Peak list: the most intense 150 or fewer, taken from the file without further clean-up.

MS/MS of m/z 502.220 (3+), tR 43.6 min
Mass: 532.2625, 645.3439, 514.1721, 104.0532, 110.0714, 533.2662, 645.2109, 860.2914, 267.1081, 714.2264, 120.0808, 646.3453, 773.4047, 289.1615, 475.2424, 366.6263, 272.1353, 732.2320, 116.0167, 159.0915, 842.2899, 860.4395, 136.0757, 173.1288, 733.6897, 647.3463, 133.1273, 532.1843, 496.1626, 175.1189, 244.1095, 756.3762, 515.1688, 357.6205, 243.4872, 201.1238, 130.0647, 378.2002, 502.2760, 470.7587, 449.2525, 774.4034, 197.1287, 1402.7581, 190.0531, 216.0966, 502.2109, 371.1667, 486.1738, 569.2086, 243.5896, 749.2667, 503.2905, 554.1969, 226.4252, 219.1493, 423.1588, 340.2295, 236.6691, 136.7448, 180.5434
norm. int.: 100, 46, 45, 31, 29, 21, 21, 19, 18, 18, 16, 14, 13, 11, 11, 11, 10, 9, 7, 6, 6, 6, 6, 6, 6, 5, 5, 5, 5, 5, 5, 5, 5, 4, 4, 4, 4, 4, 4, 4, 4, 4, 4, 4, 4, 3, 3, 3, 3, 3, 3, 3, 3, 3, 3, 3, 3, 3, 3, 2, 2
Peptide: HESC(cam)MSQIGWNR
Est. probability: 0.99
Calculated mass: 1503.6347 Da
Explained intensity: 77%
Backbone bonds with an ion: 9 of 11
Source protein: Glucose-6-phosphate 1-dehydrogenase (G6PD, P11413)
Location: 155-166
Observed mass: 1503.638 Da
Peaks accounted for:
  175.1189 y1 +R
  289.1615 y2 +N
  475.2424 y3 +W
  532.2625 y4 +G
  645.3439 y5 +I
  773.4047 y6 +Q
  860.4395 y7 +S
  267.1081 b2 +HE
  514.1721 b4 +SC(cam)
  645.2109 b5 +M
  366.6263 b6++ +S
  860.2914 b7 +Q
  272.1353 y2-NH3
  756.3762 y6-NH3
  496.1626 b4-H2O
  714.2264 b6-H2O
  357.6205 b6-H2O++
  842.2899 b7-H2O
  486.1738 a4
  216.0966 internal SQ
  244.1095 internal GW
  104.0532 imm. M
  110.0714 imm. H
  159.0915 imm. W
  533.2662 y4 isotope
  646.3453 y5 isotope
  647.3463 y5 2nd isotope
  774.4034 y6 isotope

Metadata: Organism(s): Homo sapiens. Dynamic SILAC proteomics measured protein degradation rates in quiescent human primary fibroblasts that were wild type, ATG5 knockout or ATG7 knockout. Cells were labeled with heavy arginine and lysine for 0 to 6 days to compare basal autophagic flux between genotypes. How were the ions fragmented? By HCD.